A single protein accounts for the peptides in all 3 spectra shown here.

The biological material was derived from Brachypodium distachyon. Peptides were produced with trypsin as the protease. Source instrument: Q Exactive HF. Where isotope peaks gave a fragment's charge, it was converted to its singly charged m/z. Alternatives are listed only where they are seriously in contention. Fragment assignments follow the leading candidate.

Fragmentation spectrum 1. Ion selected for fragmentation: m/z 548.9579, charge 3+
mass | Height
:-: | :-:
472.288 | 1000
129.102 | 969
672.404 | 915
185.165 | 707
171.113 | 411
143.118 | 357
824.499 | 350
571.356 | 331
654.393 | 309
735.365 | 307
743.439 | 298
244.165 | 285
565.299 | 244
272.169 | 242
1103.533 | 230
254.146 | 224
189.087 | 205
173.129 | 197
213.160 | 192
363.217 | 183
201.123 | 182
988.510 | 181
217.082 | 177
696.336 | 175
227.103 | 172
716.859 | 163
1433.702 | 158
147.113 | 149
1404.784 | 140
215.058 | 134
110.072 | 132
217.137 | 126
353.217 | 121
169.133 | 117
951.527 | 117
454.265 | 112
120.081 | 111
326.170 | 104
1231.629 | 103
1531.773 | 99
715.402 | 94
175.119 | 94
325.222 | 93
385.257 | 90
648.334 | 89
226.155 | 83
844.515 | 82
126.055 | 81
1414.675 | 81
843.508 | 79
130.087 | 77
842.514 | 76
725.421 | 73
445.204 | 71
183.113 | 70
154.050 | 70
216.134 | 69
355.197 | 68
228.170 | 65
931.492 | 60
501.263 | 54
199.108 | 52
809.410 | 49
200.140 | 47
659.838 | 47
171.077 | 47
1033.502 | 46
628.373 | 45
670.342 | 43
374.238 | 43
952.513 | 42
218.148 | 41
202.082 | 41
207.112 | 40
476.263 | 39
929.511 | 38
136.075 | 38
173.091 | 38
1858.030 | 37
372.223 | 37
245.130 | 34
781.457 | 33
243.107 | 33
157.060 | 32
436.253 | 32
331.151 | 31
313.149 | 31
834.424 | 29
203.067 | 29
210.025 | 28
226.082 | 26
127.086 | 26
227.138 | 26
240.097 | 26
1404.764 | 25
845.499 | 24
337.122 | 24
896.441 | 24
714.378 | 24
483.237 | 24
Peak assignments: 129.102 [y1-H2O], 185.165 [a2], 735.365 [y6], 244.165 [y2], 1103.533 [y10], 213.160 [b2], 988.510 [y9], 716.859 [y13++], 147.113 [y1], 120.081 [F immonium], 1231.629 [y11], 1531.773 [y14], 648.334 [y5], 226.155 [y2-H2O], 130.087 [y1-NH3], 445.204 [internal-NSKD], 355.197 [y3-NH3], 931.492 [y8], 501.263 [y4], 659.838 [y12++], 372.223 [y3], 227.138 [y2-NH3], 714.378 [b7]
Match: LVNSKDGPVSFEQPK (confidence 99%)

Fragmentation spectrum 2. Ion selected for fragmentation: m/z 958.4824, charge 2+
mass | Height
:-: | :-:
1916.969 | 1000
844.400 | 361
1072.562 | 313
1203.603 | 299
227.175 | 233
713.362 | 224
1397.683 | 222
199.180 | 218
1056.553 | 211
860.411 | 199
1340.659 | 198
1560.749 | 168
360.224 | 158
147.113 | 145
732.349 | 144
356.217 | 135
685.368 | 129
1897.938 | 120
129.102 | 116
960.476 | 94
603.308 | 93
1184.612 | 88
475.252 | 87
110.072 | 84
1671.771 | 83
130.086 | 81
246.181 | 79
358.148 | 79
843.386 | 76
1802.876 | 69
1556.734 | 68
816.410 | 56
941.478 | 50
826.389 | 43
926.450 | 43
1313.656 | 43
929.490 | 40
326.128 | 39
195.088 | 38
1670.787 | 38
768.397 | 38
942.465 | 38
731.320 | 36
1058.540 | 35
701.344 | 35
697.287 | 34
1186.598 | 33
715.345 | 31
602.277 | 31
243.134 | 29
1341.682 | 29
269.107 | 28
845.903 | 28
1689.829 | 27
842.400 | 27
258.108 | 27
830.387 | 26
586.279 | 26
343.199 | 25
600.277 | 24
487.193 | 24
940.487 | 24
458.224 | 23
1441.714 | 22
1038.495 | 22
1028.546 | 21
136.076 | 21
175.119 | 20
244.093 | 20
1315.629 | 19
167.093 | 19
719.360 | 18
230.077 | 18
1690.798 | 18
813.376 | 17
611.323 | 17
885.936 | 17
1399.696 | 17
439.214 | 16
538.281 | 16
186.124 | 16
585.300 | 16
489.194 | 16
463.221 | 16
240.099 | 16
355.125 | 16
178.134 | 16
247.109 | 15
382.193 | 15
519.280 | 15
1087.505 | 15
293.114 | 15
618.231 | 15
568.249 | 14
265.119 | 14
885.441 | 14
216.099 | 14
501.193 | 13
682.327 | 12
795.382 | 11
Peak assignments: 844.400 [b7], 1072.562 [y9], 1203.603 [y10], 227.175 [b2], 713.362 [b6], 1397.683 [y12], 199.180 [a2], 1056.553 [b9], 860.411 [y7], 1340.659 [y11], 1560.749 [y13], 360.224 [y3], 147.113 [y1], 732.349 [y6], 356.217 [b3], 685.368 [a6], 129.102 [y1-H2O], 603.308 [y5], 1184.612 [b10], 475.252 [y4], 110.072 [H immonium], 1671.771 [y14-H2O], 130.086 [y1-NH3], 246.181 [y2], 358.148 [internal-YGH], 843.386 [y7-NH3], 1802.876 [y15], 1556.734 [b13], 816.410 [a7], 826.389 [b7-H2O], 1313.656 [b11], 326.128 [internal-GHM], 195.088 [internal-GH], 1670.787 [b14], 243.134 [internal-LE], 269.107 [internal-HM], 842.400 [y7-H2O], 258.108 [internal-QE], 586.279 [y5-NH3], 343.199 [y3-NH3], 487.193 [internal-EYGH], 458.224 [y4-NH3], 1441.714 [b12], 136.076 [Y immonium], 244.093 [internal-QD], 167.093 [internal-GH-CO], 230.077 [internal-DN], 439.214 [internal-GHML], 585.300 [y5-H2O], 489.194 [internal-YGHM], 463.221 [internal-LEYG], 240.099 [internal-QE-H2O], 382.193 [internal-HML], 519.280 [b4], 293.114 [internal-EY], 265.119 [internal-EY-CO], 216.099 [internal-QD-CO], 501.193 [internal-QEQD]
Match: LLEYGHMLVQEQDNVK (confidence 99%)

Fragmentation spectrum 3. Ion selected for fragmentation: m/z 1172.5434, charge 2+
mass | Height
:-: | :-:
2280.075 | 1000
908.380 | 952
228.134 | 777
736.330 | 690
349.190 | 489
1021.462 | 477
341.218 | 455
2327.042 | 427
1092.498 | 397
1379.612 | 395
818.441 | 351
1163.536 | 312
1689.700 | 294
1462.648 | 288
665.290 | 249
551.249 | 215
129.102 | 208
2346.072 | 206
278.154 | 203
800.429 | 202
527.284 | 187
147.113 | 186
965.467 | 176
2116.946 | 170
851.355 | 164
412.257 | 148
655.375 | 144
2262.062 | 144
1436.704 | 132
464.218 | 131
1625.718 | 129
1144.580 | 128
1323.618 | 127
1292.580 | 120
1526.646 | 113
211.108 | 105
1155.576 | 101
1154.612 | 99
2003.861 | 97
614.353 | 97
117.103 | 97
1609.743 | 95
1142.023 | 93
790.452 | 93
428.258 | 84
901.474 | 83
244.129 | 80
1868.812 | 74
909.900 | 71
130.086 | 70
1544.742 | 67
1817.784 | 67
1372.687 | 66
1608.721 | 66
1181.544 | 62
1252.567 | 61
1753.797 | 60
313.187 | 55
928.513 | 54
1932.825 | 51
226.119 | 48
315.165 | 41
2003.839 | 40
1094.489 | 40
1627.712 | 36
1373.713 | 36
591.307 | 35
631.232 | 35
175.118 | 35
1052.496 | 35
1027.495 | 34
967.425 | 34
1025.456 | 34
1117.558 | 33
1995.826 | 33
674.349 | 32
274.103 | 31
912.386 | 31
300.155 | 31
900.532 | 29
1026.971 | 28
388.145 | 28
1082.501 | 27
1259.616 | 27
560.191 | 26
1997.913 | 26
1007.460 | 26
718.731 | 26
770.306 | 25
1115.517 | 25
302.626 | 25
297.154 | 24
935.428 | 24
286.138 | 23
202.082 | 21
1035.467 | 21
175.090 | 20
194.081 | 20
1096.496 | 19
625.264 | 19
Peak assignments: 908.380 [y9], 228.134 [b2], 736.330 [y7], 349.190 [y3], 1021.462 [y10], 341.218 [b3], 1092.498 [y11], 1379.612 [y14], 818.441 [b7], 1163.536 [y12], 1689.700 [y16], 1462.648 [y15-CH4SO], 665.290 [y6], 551.249 [y5], 129.102 [y1-H2O], 278.154 [y2], 800.429 [b7-H2O], 527.284 [b5], 147.113 [y1], 965.467 [b8], 2116.946 [y20], 851.355 [y8], 412.257 [b4], 655.375 [b6], 1436.704 [b13], 464.218 [y4], 1625.718 [y16-CH4SO], 1323.618 [b12], 1292.580 [y13], 1526.646 [y15], 211.108 [b2-NH3], 2003.861 [y19], 901.474 [b8-CH4SO], 244.129 [internal-DK], 130.086 [y1-NH3], 1817.784 [y17], 1181.544 [b10], 1753.797 [y17-CH4SO], 313.187 [internal-QLA], 1932.825 [y18], 315.165 [internal-ADK], 1052.496 [b9], 1025.456 [b20-NH3++], 1117.558 [b10-CH4SO], 274.103 [internal-SDA], 300.155 [internal-LAD], 388.145 [internal-DANS], 286.138 [internal-LGD], 202.082 [internal-NS]
Match: VQLADKYM[Oxidation]SEAALGDANSDAMK (confidence 99%)

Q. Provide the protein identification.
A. Ribulose bisphosphate carboxylase/oxygenase activase, chloroplastic (LOC100836073, I1IJ15).

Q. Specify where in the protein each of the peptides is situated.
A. LVNSKDGPVSFEQPK (364-378), LLEYGHMLVQEQDNVK (384-399), VQLADKYMSEAALGDANSDAMK (401-422).

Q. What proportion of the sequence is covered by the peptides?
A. 11%, that is 53 of 465 residues.